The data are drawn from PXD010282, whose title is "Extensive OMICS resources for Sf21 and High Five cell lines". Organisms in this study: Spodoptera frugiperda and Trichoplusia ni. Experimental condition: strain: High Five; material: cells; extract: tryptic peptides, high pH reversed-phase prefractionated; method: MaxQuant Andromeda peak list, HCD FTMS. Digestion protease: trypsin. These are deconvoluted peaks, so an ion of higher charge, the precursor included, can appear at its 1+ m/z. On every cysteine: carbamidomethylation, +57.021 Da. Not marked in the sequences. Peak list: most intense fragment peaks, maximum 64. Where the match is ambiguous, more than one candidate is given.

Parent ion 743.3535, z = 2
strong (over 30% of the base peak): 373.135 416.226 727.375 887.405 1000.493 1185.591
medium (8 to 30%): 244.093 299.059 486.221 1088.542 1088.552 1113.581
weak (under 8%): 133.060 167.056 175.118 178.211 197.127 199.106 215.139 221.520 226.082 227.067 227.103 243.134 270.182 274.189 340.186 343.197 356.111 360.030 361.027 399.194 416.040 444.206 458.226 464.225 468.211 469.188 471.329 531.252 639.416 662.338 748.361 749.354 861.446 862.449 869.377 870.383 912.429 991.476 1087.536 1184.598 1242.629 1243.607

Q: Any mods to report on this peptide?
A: No reportable modification.

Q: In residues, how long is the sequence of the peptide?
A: 13 residues.

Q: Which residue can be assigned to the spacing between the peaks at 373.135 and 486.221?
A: A difference of 113.086 is observed; it matches leucine or isoleucine (L/I), residue mass 113.084.

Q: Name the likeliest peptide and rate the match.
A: DQEIICPVDPSGR [firm, 99%]

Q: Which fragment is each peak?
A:
y1 175.118
y4 416.226
y5 531.252
y7 727.375
y8 887.405
y8++ 444.206
y9 1000.493
y10 1113.581
y11 1242.629
b2 244.093
b3 373.135
b4 486.221
y4-NH3 399.194
y8-NH3 870.383
b2-H2O 226.082
b2-NH3 227.067
b3-NH3 356.111
b4-H2O 468.211
b4-NH3 469.188
a4 458.226
internal PV 197.127
internal EI-CO 215.139
internal EI 243.134

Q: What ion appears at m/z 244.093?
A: mz=244.093; ion=b2; description=the first 2 residues (DQ), charge 1+